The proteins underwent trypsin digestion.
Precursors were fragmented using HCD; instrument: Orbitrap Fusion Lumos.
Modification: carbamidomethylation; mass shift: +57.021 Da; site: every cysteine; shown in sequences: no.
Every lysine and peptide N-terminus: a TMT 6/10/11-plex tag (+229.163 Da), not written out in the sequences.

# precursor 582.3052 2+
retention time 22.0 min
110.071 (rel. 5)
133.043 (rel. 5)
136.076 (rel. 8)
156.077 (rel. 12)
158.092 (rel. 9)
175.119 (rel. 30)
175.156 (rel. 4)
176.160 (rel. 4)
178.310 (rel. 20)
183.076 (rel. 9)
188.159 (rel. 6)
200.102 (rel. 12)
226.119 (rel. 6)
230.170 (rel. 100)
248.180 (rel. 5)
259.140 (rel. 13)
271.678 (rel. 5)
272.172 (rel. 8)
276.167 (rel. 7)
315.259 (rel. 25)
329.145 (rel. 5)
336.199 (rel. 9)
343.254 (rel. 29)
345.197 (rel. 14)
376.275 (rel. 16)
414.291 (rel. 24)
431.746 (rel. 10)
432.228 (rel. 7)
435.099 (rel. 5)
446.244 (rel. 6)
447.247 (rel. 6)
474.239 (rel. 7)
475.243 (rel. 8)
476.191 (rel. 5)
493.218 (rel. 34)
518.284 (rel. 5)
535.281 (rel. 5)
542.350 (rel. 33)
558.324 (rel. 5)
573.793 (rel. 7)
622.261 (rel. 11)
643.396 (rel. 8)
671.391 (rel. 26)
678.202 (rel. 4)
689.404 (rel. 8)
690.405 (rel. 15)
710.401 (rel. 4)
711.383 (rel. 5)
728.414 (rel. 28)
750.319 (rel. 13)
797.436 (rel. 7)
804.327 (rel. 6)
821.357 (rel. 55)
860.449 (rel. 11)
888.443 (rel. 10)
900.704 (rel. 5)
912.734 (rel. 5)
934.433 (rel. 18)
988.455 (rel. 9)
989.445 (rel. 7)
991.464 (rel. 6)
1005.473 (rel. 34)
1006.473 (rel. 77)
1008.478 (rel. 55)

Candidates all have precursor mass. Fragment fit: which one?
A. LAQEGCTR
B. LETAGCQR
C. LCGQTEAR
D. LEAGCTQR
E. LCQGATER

Answer: A (LAQEGCTR). For the b and y ions, the match counts are 12 for A, 3 for B, 3 for C, 3 for D and 4 for E.

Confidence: 99%
Fragment ions: {"Imm-C(cam)": 133.043, "y1-NH3": 158.092, "y1": 175.119, "tag ion": 230.170, "y2-NH3": 259.140, "y2": 276.167, "a1": 315.259, "AQE internal": 329.145, "b1": 343.254, "b2": 414.291, "y4-NH3": 476.191, "y4": 493.218, "b3": 542.350, "prec-NH3++": 573.793, "y5": 622.261, "a4": 643.396, "b4": 671.391, "b5-H2O": 710.401, "b5-NH3": 711.383, "b5": 728.414, "y6": 750.319, "y7-NH3": 804.327, "y7": 821.357, "a6": 860.449, "b6": 888.443}